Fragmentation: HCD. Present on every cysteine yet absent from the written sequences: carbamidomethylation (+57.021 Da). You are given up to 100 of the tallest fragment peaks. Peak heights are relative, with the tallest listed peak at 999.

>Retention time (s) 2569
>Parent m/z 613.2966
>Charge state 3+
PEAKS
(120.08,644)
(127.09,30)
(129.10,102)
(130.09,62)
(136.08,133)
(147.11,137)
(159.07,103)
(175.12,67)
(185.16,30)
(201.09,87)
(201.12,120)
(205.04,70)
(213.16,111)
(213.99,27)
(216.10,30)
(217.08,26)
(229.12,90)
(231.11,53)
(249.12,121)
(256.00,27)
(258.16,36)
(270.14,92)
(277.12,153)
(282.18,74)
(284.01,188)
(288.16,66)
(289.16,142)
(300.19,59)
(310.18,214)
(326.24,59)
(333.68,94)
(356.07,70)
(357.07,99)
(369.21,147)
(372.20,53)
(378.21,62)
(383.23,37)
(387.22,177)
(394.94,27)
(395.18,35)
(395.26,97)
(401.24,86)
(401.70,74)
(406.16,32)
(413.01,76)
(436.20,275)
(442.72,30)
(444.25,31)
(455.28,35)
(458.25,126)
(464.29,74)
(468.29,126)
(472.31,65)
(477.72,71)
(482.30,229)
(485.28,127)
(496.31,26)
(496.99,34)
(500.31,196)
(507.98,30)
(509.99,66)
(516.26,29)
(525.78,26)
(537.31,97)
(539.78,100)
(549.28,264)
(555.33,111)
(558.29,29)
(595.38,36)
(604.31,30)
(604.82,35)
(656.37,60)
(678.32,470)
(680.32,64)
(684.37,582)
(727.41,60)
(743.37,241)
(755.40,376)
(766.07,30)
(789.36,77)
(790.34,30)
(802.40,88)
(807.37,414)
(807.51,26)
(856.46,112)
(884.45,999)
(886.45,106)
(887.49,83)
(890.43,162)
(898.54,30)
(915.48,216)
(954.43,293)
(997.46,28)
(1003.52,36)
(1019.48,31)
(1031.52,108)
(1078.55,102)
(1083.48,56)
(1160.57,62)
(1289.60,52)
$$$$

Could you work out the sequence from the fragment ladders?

Precursor at m/z 613.2966 and 3+, hence neutral mass 1836.868 Da.

Starting from water plus a proton (19.018), the y series reads from the C-terminus:
y1 175.12: +156.10 = R
y2 289.16: +114.04 = N
y3 436.20: +147.04 = M(+15.99)
y4 549.28: +113.08 = L/I
y5 678.32: +129.04 = E
y6 807.37: +129.05 = E
y7 954.43: +147.06 = F
y8 1083.48: +129.05 = E
Delta (MH+ - last y): 754.40 = unidentified residues

b series read N-terminus first; origin at a proton (1.007):
b2 258.16: +257.15 = a gap that could be E + K, or R + T
b4 468.29: +210.13 = a gap that could be L/I + P
b5 555.33: +87.04 = S
b6 684.37: +129.04 = E
b7 755.40: +71.03 = A
b8 884.45: +129.05 = E
b9 1031.52: +147.07 = F
b10 1160.57: +129.05 = E
b11 1289.60: +129.03 = E

These singly charged ions give only part of the sequence: [257.15][210.13]SEAEFEELM(ox)NR. L is written for L/I.

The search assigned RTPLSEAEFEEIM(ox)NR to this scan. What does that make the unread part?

RT weighs 257.149, for the gap of 257.15.
PL weighs 210.137, for the gap of 210.13.
Calculated mass 1836.868 Da; observed 1836.868 Da.

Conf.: secure
Peaks accounted for:
884.45,b8
120.08,imm(F)
684.37,b6
678.32,y5
807.37,y6
755.40,b7
954.43,y7
436.20,y3
549.28,y4
743.37,y6-CH4SO
890.43,y7-CH4SO
277.12,internal-EF
289.16,y2
485.28,y4-CH4SO
468.29,b4
249.12,internal-EF-CO
201.12,internal-LS
555.33,b5
1031.52,b9
537.31,b5-H2O
333.68,b6-H2O²⁺
201.09,internal-EA
789.36,y6-H2O
477.72,y7²⁺
175.12,y1
1160.57,b10
378.21,b7²⁺
727.41,a7
656.37,a6
1083.48,y8
372.20,y3-CH4SO
1289.60,b11
1003.52,a9
258.16,b2
395.18,y6-H2O²⁺
406.16,internal-EFE
1019.48,y8-CH4SO
790.34,y6-NH3
442.72,b8²⁺
516.26,b9²⁺
217.08,internal-SE